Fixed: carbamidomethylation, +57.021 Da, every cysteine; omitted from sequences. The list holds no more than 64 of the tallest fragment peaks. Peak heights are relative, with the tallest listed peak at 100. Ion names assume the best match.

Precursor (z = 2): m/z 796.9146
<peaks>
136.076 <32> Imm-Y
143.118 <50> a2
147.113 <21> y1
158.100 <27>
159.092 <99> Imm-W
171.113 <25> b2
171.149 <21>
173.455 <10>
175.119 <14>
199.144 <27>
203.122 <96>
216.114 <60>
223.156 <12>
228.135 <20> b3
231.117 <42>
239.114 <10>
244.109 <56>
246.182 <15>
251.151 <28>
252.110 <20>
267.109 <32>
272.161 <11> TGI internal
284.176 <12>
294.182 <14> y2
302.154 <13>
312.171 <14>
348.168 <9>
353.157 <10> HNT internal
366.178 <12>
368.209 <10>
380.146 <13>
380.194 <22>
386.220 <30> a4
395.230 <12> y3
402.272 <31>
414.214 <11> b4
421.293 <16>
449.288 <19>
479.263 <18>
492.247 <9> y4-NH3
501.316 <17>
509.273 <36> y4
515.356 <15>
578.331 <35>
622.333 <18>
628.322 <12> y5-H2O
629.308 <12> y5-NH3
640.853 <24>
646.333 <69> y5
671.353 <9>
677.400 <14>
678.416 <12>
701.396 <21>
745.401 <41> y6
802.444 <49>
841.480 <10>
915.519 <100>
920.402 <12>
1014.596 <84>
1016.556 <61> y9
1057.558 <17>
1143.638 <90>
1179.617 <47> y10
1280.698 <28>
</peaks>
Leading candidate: GIGWYTGIVHNTFK
Estimated probability: 99%
Next best: none in contention
Modifications: none
Chemical formula: C76H109N19O19
Precursor mass error: -0.0 ppm
Share of listed intensity explained: 34%
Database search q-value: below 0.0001
Protein's organism: Fusobacterium nucleatum
Observed mass: 1591.815 Da
Another precursor seems to contribute: MVATMSEYYIGVVK (2+), giving 231.12 = b2 | 246.18 = y2 | 302.15 = b3 | 402.27 = y4 | 515.36 = y5 | 678.42 = y6 | 841.48 = y7 | 1057.56 = y9

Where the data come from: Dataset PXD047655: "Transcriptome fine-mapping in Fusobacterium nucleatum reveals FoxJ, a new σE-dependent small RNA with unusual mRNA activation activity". Taxon: Fusobacterium nucleatum subsp. nucleatum ATCC 23726. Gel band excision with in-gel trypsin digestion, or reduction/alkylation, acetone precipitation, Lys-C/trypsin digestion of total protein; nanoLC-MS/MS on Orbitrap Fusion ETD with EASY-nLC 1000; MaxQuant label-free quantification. Recorded for this sample: strain: ATCC 23726; material: cells; genome: NZ_CP028109.1. Proteolysis was carried out with trypsin. Mass spectrometer: Orbitrap Fusion. Fragmentation method: HCD.